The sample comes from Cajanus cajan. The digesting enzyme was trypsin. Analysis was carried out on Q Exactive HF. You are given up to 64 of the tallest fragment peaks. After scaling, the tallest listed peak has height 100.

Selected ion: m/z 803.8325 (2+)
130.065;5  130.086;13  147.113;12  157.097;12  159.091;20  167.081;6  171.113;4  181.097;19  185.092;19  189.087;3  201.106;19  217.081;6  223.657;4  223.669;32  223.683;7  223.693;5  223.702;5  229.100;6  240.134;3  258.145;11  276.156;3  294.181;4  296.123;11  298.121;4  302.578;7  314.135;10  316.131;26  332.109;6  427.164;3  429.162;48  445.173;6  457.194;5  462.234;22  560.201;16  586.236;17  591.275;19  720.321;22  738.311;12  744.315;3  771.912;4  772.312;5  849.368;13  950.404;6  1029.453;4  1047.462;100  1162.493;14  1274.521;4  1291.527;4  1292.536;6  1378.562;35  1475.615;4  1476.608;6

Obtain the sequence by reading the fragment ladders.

The precursor m/z of 803.8325 at charge 2+ translates to a neutral mass of 1605.650 Da.

From a start of water plus a proton (19.018), the y ions read from the C-terminal end:
y1 147.113: +128.095 = K
y2 276.156: +129.043 = E
y3 462.234: +186.078 = W
y4 591.275: +129.041 = E
y5 720.321: +129.046 = E
y6 849.368: +129.047 = E
y7 950.404: +101.036 = T
y8 1047.462: +97.058 = P
y9 1162.493: +115.031 = D
y10 1291.527: +129.034 = E
y11 1378.562: +87.035 = S
y12 1475.615: +97.053 = P
Whole peptide (MH+) minus the last y ion: 131.04 = M

b series | from N-terminus | start H+ (1.007):
b2 229.100: +228.093 = tentatively D + L/I, or E + V, or M + P, or N + N, order unknown
b3 316.131: +87.031 = S
b4 445.173: +129.042 = E
b5 560.201: +115.028 = D

The match is MPSEDPTEEEWEK (calculated mass 1605.650 Da).

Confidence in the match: 99%
Assignments: 147.113 y1, 276.156 y2, 462.234 y3, 591.275 y4, 720.321 y5, 849.368 y6, 950.404 y7, 1047.462 y8, 1162.493 y9, 1291.527 y10, 1378.562 y11, 1475.615 y12, 738.311 y12++, 229.100 b2, 316.131 b3, 445.173 b4, 560.201 b5, 130.086 y1-NH3, 258.145 y2-H2O, 1029.453 y8-H2O, 298.121 b3-H2O, 427.164 b4-H2O, 201.106 a2, 157.097 int(PS-CO), 167.081 int(PS-H2O), 185.092 int(PS), 189.087 int(SE-CO), 217.081 int(SE), 296.123 int(PSE-H2O), 314.135 int(PSE), 332.109 int(SED), 429.162 int(PSED), 457.194 int(PTEE), 586.236 int(PTEEE), 772.312 int(PTEEEW), 159.091 imm(W), 1292.536 y10 13C, 1476.608 y12 13C